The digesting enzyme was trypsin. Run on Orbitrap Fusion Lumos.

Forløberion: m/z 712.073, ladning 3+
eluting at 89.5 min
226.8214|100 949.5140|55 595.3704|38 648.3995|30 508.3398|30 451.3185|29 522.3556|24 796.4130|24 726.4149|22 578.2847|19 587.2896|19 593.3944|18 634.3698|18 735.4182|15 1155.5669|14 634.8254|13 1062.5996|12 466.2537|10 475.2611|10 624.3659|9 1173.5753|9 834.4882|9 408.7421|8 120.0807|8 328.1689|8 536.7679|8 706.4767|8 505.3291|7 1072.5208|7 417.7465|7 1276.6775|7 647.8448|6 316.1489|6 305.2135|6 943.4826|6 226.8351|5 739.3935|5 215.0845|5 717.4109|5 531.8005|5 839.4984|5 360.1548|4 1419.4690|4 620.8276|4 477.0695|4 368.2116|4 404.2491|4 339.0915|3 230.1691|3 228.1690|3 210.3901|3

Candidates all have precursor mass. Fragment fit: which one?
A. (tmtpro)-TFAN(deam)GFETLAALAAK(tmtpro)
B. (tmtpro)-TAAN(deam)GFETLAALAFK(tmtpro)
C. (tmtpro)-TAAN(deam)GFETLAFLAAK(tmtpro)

Option A, (tmtpro)-TFAN(deam)GFETLAALAAK(tmtpro).

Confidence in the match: confident
Peaks accounted for: imm(F) 120.0807; whole tag 305.2135; y(1) 451.3185; y(2)-NH3 505.3291; y(2) 522.3556; y(3) 593.3944; b(3) 624.3659; y(4) 706.4767; b(4) 739.3935; b(5) 796.4130; b(6) 943.4826; b(7) 1072.5208; b(8)-H2O 1155.5669; b(8) 1173.5753